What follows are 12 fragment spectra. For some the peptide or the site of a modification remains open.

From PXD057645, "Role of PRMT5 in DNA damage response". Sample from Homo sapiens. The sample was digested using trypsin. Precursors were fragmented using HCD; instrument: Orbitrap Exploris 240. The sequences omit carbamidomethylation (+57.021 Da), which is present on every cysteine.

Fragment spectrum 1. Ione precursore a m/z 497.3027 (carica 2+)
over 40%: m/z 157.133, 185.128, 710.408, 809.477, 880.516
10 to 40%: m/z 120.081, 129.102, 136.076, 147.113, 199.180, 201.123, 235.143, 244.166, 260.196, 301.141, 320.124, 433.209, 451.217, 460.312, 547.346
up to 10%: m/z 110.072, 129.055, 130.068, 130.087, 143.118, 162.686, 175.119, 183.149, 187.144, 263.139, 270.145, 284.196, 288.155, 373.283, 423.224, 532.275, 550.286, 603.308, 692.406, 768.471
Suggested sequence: not identified
Neutral mass: 992.591 Da

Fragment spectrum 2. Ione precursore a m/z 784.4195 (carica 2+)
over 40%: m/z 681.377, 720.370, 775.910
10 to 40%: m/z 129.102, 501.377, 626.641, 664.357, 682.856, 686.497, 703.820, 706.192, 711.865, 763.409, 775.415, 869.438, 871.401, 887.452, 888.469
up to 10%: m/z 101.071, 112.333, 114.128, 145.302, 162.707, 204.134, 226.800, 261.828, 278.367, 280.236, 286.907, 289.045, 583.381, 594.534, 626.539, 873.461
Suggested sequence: none found
Neutral mass: 1566.824 Da

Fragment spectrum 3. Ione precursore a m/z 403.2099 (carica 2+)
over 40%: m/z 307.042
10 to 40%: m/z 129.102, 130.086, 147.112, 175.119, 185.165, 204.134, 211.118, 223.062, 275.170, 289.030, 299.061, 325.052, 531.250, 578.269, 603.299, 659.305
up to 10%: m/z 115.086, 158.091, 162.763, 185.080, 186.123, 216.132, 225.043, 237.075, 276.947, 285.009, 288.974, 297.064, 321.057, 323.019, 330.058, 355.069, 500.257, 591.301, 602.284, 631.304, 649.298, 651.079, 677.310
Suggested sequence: no confident match
Neutral mass: 804.405 Da

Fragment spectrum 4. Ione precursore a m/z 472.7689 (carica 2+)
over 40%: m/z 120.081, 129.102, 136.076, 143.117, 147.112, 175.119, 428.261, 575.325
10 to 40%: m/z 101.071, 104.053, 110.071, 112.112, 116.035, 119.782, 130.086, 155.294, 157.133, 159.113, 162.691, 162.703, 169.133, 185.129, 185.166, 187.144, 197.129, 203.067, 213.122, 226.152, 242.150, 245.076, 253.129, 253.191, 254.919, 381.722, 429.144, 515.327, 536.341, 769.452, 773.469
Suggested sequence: no confident match
Neutral mass: 943.523 Da

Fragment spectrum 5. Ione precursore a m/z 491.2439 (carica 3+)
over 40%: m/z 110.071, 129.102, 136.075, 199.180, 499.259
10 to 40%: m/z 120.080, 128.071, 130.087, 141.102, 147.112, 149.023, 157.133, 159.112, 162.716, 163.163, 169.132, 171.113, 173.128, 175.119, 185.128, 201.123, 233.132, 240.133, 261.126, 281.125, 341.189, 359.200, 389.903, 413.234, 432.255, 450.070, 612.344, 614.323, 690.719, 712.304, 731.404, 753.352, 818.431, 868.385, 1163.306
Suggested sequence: no confident match
Neutral mass: 1470.710 Da

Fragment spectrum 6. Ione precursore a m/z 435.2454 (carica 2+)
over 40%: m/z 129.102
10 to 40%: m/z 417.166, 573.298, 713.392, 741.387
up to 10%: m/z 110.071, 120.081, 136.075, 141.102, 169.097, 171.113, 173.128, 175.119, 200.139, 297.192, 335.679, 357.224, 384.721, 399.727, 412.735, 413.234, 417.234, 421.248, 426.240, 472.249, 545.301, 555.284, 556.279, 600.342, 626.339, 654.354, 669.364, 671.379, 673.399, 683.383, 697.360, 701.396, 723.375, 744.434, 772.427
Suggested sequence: KSIEQHK
Match confidence: low, 55%
Neutral mass: 868.476 Da
Fragment assignments: 654.354 y5, 741.387 y6, 723.375 b6, 129.102 y1-H2O, 426.240 prec-H2O++, 110.071 imm H

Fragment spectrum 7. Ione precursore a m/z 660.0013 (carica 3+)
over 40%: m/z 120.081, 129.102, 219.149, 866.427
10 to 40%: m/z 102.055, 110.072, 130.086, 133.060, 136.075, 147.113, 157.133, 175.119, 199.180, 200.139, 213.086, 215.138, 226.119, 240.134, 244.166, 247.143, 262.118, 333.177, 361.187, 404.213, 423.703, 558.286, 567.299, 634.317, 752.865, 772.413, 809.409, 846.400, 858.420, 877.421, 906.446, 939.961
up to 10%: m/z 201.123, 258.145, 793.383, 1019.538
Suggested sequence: VFNIMREKNPDMVAGEK
Match confidence: high, 99%
Calculated monoisotopic mass: 1976.9812 Da; Neutral mass: 1976.982 Da
Fragment assignments: 147.113 y1, 333.177 y3, 404.213 y4, 634.317 y6, 846.400 y8, 423.703 y8++, 752.865 y13++, 809.409 y14++, 866.427 y15++, 939.961 y16++, 247.143 b2, 361.187 b3, 129.102 y1-H2O, 130.086 y1-NH3, 258.145 y2-H2O, 558.286 b9-NH3++, 219.149 a2, 213.086 internal-PD, 262.118 internal-FN, 102.055 imm E, 120.081 imm F

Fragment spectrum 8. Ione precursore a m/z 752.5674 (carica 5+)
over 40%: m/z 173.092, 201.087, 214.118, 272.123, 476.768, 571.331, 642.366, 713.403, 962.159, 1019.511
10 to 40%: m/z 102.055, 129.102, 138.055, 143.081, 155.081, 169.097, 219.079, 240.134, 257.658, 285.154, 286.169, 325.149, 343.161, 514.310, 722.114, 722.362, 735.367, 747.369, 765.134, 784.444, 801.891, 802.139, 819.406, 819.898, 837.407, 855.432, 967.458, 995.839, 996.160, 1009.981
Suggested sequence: AEAAAAAM[Oxidation]ATPARPGEAEDAAERPLQDEPAAAAGPGKGR
Match confidence: fairly high, 90%
Calculated monoisotopic mass: 3757.8078 Da; Neutral mass: 3757.801 Da
Fragment assignments: 514.310 y5, 257.658 y5++, 571.331 y6, 286.169 y6++, 642.366 y7, 713.403 y8, 784.444 y9, 476.768 y11++, 962.159 y29+++, 995.839 y30+++, 1019.511 y31+++, 201.087 b2, 272.123 b3, 343.161 b4, 325.149 b4-H2O, 173.092 a2, 143.081 internal-AA, 155.081 internal-PG, 169.097 internal-PA, 214.118 internal-AAA, 219.079 internal-AM[Oxidation], 240.134 internal-PAA, 285.154 internal-AAAA, 102.055 imm E

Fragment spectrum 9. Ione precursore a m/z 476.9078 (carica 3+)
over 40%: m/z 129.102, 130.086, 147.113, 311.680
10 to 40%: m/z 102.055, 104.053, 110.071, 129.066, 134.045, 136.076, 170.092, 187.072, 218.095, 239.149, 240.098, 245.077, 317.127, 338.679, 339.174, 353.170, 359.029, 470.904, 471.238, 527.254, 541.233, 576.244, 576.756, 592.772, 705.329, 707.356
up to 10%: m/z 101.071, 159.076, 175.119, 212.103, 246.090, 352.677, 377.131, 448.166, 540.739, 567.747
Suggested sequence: QQEKAHMMNAIK
Match confidence: low, 60%
Neutral mass: 1427.702 Da
Fragment assignments: 147.113 y1, 707.356 y6, 129.102 y1-H2O, 130.086 y1-NH3, 240.098 b2-NH3, 705.329 b6-NH3, 352.677 b6-H2O++, 353.170 b6-NH3++, 540.739 b9-H2O++, 541.233 b9-NH3++, 576.756 b10-NH3++, 101.071 a1, 470.904 prec-H2O+++, 471.238 prec-NH3+++, 218.095 internal-MN-CO, 246.090 internal-MN, 317.127 internal-MNA, 377.131 internal-MMN, 448.166 internal-MMNA, 102.055 imm E, 104.053 imm M, 110.071 imm H

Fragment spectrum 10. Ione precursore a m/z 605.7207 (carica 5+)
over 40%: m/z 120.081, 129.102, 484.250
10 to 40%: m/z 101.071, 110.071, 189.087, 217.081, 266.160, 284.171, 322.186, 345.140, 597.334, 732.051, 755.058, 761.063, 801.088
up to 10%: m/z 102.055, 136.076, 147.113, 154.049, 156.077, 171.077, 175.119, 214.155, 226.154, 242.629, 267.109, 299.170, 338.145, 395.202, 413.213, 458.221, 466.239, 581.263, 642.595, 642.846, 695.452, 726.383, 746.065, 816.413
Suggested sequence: SEQLPKKDIIKFLQEHGSDSFLAEHK
Match confidence: fairly high, 90%
Calculated monoisotopic mass: 3023.5716 Da; Neutral mass: 3023.567 Da
Fragment assignments: 147.113 y1, 284.171 y2, 413.213 y3, 484.250 y4, 242.629 y4++, 597.334 y5, 299.170 y5++, 217.081 b2, 345.140 b3, 458.221 b4, 732.051 b19+++, 761.063 b20+++, 129.102 y1-H2O, 266.160 y2-H2O, 395.202 y3-H2O, 466.239 y4-H2O, 189.087 a2, 226.154 internal-PK, 267.109 internal-EH, 338.145 internal-AEH, 101.071 imm Q, 102.055 imm E, 110.071 imm H, 120.081 imm F

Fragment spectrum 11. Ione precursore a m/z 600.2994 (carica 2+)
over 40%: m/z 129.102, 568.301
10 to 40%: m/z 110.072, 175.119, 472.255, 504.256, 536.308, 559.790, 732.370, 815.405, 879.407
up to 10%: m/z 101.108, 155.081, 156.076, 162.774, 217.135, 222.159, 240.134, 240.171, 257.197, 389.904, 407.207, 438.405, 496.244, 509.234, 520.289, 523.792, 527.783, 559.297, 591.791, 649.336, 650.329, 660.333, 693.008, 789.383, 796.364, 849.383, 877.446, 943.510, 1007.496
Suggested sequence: KKM[Oxidation]M[Oxidation]EIMTR
Match confidence: fairly high, 90%
Calculated monoisotopic mass: 1198.5872 Da; Neutral mass: 1198.584 Da
Fragment assignments: 175.119 y1, 407.207 y3, 520.289 y4, 649.336 y5, 796.364 y6, 257.197 b2, 732.370 y6-CH4SO, 879.407 y7-CH4SO, 1007.496 y8-CH4SO, 240.171 b2-NH3, 101.108 a1, 568.301 prec-CH4SO++, 591.791 prec-NH3++

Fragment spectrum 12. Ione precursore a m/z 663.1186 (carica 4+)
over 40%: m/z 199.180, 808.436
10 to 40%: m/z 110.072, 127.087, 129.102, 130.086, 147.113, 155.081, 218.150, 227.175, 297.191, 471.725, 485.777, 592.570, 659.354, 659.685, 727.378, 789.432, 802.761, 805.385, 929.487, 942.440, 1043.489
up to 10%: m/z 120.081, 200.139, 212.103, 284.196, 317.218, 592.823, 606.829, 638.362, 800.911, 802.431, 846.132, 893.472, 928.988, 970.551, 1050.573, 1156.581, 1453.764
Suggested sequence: ILGPGLNKAGKFPSLLTHNENMVAK
Match confidence: high, 99%
Calculated monoisotopic mass: 2648.4472 Da; Neutral mass: 2648.445 Da
Fragment assignments: 147.113 y1, 218.150 y2, 317.218 y3, 805.385 y7, 942.440 y8, 471.725 y8++, 1043.489 y9, 1156.581 y10, 1453.764 y13, 727.378 y13++, 800.911 y14++, 893.472 y16++, 928.988 y17++, 789.432 y22+++, 808.436 y23+++, 846.132 y24+++, 227.175 b2, 284.196 b3, 129.102 y1-H2O, 130.086 y1-NH3, 200.139 y2-H2O, 199.180 a2, 127.087 internal-GP-CO, 155.081 internal-GP, 212.103 internal-GPG, 110.072 imm H, 120.081 imm F, 929.487 y17++ 13C